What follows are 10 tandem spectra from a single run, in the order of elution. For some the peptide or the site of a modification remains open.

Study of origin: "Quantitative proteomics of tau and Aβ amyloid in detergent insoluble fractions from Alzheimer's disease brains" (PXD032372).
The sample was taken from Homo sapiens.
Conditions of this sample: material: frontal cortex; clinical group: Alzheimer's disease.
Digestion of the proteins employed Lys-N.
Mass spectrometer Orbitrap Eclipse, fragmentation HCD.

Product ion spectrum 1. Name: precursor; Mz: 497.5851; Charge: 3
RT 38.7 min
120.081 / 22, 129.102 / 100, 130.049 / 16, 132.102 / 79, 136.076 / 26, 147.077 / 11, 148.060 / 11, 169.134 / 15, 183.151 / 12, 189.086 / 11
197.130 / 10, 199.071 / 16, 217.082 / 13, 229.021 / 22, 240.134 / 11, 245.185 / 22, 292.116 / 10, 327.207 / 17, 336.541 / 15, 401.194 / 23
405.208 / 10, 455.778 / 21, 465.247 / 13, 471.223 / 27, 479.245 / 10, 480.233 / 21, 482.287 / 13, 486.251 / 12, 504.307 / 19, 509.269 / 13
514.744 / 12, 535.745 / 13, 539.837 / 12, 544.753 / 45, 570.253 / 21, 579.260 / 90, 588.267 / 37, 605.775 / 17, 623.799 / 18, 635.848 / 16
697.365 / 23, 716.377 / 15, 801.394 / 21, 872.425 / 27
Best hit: KRDTAGD[Carbamidomethyl]ASESALL, very low, 35%; alternatively KRD[Carbamidomethyl]TAGDASESALL, very low, 30%
Measured neutral mass: 1489.733 Da
Fragment assignments (first sequence): 132.102: y1; 189.086: int DT-28; 199.071: int DT-18; 217.082: int DT; 245.185: y2; 401.194: b7(2+); 471.223: b9-18(2+); 480.233: b9(2+); 535.745: b10-18(2+); 544.753: b10(2+); 579.260: b11-18(2+); 588.267: b11(2+); 801.394: b7; 872.425: b8

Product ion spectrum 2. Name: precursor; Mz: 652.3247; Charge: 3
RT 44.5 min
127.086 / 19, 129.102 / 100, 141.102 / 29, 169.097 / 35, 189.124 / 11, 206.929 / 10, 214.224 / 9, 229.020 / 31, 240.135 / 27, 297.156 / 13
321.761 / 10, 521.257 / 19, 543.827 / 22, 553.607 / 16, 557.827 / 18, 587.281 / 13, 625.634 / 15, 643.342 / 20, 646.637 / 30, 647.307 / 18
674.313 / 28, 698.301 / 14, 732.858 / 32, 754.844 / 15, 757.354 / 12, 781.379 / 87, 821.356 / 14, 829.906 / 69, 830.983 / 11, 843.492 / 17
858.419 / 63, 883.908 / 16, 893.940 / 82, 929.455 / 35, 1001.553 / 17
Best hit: PAAGPPPSEGEESTVRFAR, fairly high, 90%
Chemical formula: C84H131N25O29 | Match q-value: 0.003 | From protein: Protein kinase C beta type (PRKCB, P05771) | Organism: Homo sapiens | Measured neutral mass: 1953.952 Da
Fragment assignments: 141.102: a2; 169.097: b2; 240.135: b3; 297.156: b4; 732.858: y13(2+); 781.379: y14(2+); 829.906: y15(2+); 858.419: y16(2+); 893.940: y17(2+); 929.455: y18(2+)

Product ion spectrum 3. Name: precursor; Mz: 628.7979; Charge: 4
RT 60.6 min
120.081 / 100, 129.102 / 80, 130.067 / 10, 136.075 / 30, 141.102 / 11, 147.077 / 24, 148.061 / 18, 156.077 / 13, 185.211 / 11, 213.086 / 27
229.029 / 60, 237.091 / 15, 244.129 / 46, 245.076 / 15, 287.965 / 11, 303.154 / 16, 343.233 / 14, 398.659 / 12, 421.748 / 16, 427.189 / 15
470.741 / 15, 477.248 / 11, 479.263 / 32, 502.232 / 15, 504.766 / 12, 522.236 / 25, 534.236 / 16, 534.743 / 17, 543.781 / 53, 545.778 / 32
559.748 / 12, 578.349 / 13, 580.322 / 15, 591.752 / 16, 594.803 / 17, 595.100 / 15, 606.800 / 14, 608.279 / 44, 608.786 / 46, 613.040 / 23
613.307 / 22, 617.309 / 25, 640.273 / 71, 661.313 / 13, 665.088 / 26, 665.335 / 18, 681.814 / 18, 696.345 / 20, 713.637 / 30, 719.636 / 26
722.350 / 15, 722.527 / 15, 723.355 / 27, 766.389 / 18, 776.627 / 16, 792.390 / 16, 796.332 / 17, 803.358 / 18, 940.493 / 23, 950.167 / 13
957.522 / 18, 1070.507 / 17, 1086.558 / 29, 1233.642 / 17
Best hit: KLRFPAEDEFPDLSAH[Carbamidomethyl]NNHM[Oxidation]A, very low, 20%; alternatively KLRFPAEDEFPDLSAHNNH[Carbamidomethyl]M[Oxidation]A, very low, 20%
Measured neutral mass: 2511.162 Da
Fragment assignments (first sequence): 120.081: imm. F; 237.091: y2; 398.659: y6(2+); 421.748: b7(2+); 427.189: y11(3+); 470.741: b8-17(2+); 479.263: b8(2+); 534.236: y9(2+); 543.781: b9(2+); 591.752: y10(2+); 608.279: y11-64(2+); 608.786: y11-64(2+) M+1; 617.309: b10(2+); 640.273: y11(2+); 723.355: b12(2+); 803.358: y7-64; 940.493: b8-17; 957.522: b8; 1086.558: b9; 1233.642: b10

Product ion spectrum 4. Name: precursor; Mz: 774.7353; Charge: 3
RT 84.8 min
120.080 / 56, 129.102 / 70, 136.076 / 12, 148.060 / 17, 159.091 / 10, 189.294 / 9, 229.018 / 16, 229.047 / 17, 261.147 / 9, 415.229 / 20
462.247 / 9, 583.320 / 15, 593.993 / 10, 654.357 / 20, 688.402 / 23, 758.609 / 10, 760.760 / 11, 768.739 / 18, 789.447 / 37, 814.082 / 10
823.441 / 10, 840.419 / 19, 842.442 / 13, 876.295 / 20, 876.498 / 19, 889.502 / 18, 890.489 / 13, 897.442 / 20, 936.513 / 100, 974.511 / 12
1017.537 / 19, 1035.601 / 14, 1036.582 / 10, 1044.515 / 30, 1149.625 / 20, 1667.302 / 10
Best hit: KASGAPAAADGFQNVFTGRTLLE via the M+1 peak, high, 99%
Chemical formula: C102H161N29O33 | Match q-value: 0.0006 | From protein: Formin-2 (FMN2, Q9NZ56) | Organism: Homo sapiens | Measured neutral mass: 2321.184 Da (M+1 peak)
Fragment assignments: 120.080: imm. F; 148.060: y1; 261.147: y2; 415.229: b5; 462.247: int FTGR; 583.320: b7; 654.357: b8; 688.402: y6; 789.447: y7; 840.419: b10; 897.442: b11; 936.513: y8; 1044.515: b12; 1149.625: y10

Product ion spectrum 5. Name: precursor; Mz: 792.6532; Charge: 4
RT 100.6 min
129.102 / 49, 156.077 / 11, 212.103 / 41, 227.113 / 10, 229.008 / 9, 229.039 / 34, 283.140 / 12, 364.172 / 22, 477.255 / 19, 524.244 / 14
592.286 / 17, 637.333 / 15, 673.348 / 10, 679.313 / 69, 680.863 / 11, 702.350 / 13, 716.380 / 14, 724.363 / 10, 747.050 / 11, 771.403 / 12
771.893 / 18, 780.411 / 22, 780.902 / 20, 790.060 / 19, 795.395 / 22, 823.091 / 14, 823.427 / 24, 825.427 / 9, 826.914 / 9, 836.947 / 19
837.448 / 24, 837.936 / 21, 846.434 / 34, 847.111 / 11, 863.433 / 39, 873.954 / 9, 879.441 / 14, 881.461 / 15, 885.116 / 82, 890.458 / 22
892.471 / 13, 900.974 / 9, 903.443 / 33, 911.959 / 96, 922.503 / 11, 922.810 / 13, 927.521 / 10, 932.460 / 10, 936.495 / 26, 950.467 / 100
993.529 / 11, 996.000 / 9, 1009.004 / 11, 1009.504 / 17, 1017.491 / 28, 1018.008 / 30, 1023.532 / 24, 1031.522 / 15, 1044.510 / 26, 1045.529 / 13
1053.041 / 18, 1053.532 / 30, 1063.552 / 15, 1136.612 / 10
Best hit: not identified
Measured neutral mass: 3166.584 Da

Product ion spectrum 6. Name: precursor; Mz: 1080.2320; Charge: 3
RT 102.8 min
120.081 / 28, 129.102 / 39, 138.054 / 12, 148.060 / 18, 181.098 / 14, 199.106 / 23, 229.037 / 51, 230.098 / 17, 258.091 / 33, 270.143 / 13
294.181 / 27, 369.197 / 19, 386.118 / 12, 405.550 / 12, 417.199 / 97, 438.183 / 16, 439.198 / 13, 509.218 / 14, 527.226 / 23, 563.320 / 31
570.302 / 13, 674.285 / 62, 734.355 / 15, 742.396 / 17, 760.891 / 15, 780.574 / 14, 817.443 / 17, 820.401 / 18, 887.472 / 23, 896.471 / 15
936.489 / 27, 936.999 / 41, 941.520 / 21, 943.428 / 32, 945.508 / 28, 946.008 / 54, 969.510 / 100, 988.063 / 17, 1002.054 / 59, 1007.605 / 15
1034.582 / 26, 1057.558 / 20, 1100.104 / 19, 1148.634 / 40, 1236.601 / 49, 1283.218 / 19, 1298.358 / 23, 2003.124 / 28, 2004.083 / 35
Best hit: KRLNDN[Deamidated]GGLPPGEGLLGTVLPPVPATPC[Carbamidomethyl]PTAE, medium, 75%; alternatively KRLN[Deamidated]DNGGLPPGEGLLGTVLPPVPATPC[Carbamidomethyl]PTAE, very low, 10%
From protein: Neuronal-specific septin-3 (SEPTIN3, Q9UH03) | Organism: Homo sapiens | Measured neutral mass: 3237.674 Da
Fragment assignments (first sequence): 148.060: y1; 230.098: int PC[Carbamidomethyl]-28; 258.091: int PC[Carbamidomethyl]; 294.181: int PPV; 417.199: y4; 563.320: int PPVPAT; 674.285: y6; 742.396: b6; 887.472: b18-17(2+); 936.489: b19-18(2+); 936.999: b19-17(2+); 941.520: a9; 943.428: y9; 945.508: b19(2+); 946.008: b19(2+) M+1; 969.510: b9; 1002.054: b20(2+); 1148.634: b23(2+); 1236.601: y12; 1283.218: b26(2+); 2003.124: b20

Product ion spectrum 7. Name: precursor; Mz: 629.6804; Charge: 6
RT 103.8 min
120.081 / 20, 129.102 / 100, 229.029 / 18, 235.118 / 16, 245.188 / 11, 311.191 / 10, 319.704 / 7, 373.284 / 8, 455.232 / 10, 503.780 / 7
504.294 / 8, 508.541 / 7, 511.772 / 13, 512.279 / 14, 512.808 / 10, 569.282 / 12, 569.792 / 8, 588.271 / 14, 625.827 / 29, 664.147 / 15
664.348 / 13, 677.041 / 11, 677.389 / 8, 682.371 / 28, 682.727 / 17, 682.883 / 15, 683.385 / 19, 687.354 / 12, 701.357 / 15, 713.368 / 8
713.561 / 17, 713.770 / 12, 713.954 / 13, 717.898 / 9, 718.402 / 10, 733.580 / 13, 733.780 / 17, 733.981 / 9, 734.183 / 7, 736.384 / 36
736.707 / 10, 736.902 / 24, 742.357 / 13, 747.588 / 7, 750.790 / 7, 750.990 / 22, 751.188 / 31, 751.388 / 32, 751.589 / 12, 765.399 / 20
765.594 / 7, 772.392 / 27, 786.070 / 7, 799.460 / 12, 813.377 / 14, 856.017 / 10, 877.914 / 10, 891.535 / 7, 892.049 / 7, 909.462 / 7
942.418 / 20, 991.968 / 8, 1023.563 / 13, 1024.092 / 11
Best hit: KIKVSNTLESRLDLIAQQMMPEVRGALFGANANR via the M+2 peak, low, 55%
Measured neutral mass: 3772.039 Da (M+2 peak)
Fragment assignments: 120.081: imm. F; 736.384: y14(2+); 799.460: b14(2+); 856.017: b15(2+); 891.535: b16(2+)

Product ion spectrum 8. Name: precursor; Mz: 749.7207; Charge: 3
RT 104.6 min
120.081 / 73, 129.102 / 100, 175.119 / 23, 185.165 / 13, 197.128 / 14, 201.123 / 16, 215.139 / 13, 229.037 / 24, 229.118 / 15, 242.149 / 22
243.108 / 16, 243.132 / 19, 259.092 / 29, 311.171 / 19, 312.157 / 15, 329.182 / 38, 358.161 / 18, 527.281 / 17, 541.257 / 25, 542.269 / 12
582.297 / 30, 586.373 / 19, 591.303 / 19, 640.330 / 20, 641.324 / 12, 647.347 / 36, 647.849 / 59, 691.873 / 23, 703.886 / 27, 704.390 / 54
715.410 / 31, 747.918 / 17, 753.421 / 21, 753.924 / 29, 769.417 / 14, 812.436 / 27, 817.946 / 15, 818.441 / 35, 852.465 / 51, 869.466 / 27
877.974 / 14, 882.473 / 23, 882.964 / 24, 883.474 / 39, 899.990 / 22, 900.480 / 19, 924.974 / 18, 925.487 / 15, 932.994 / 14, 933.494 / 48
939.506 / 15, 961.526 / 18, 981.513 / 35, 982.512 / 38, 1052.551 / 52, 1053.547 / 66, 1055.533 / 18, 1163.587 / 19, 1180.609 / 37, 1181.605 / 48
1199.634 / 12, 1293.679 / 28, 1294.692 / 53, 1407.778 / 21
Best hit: QGGQLEEVILQAEHELNLAR, fairly high, 90%
Chemical formula: C96H159N29O33 | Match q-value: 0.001 | From protein: NADH dehydrogenase [ubiquinone] 1 alpha subcomplex subunit 5 (NDUFA5, Q16718) | Organism: Homo sapiens | Measured neutral mass: 2246.140 Da
Fragment assignments: 175.119: y1; 243.108: b3; 358.161: int EEV; 582.297: y10-17(2+); 586.373: y5; 647.347: y11(2+); 703.886: y12(2+); 715.410: y6; 753.421: y13(2+); 753.924: y13(2+) M+1; 817.946: y14(2+); 852.465: y7; 882.473: y15(2+); 981.513: y8; 982.512: y8 M+1; 1052.551: y9; 1053.547: y9 M+1; 1163.587: y10-17; 1180.609: y10; 1181.605: y10 M+1; 1293.679: y11

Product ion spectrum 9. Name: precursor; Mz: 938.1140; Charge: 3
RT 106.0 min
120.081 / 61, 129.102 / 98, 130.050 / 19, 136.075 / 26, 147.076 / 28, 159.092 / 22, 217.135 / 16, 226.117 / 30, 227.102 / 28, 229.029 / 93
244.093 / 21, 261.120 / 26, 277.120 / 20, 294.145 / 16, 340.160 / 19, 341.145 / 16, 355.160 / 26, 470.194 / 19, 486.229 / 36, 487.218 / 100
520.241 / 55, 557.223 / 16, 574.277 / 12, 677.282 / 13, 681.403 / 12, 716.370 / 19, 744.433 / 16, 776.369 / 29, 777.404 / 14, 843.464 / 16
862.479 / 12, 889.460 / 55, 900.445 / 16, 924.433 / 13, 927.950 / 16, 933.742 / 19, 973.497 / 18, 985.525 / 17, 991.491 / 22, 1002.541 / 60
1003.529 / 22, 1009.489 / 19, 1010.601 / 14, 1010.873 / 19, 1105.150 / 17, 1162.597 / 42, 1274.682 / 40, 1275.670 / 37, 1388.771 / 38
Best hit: KSSEMNVLIPTEGGDFNEFPVPEQF via the M+1 peak, fairly high, 90%
Chemical formula: C126H187N29O42S | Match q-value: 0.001 | From protein: Adenylyl cyclase-associated protein 1 (CAP1, Q01518) | Organism: Homo sapiens | Measured neutral mass: 2811.320 Da (M+1 peak)
Fragment assignments: 120.081: imm. F; 244.093: int EGG; 277.120: y2-17; 294.145: y2; 520.241: y4; 557.223: int PTEGGD; 677.282: b6; 716.370: y6; 776.369: b7; 889.460: b8; 985.525: b9-17; 1002.541: b9

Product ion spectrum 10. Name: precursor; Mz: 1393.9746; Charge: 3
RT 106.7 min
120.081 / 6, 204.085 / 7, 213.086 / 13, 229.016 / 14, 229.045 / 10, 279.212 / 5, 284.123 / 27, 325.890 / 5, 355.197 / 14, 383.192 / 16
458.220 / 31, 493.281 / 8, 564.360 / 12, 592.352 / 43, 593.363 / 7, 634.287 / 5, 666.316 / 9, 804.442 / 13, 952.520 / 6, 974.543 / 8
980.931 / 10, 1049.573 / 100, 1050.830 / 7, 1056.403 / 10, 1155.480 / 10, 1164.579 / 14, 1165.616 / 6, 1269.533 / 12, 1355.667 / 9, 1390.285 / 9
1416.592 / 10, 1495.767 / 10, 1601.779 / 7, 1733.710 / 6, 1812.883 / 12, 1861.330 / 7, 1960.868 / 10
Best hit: KGFAFDC[Carbamidomethyl]DDVNFTTDNLC[Carbamidomethyl]FVGLM[Oxidation]SMIDPPRAAVPDAVG via the M+1 peak, medium, 70%; alternatively KGFAFDC[Carbamidomethyl]DDVNFTTDNLC[Carbamidomethyl]FVGLMSM[Oxidation]IDPPRAAVPDAVG via the M+1 peak, very low, 20%
From protein: Sodium/potassium-transporting ATPase subunit alpha-3 (ATP1A3, P13637) | Organism: Homo sapiens | Measured neutral mass: 4178.902 Da (M+1 peak)
Fragment assignments (first sequence): 120.081: imm. F; 213.086: int DP; 284.123: int PDA; 383.192: int AVPD; 458.220: y5; 592.352: int PPRAAV; 666.316: b6; 952.520: y10; 980.931: b17(2+); 1049.573: y11; 1056.403: b9; 1155.480: b10; 1164.579: y12; 1269.533: b11; 1416.592: b12; 1495.767: y15; 1733.710: b15; 1812.883: y18; 1861.330: b33(2+); 1960.868: b17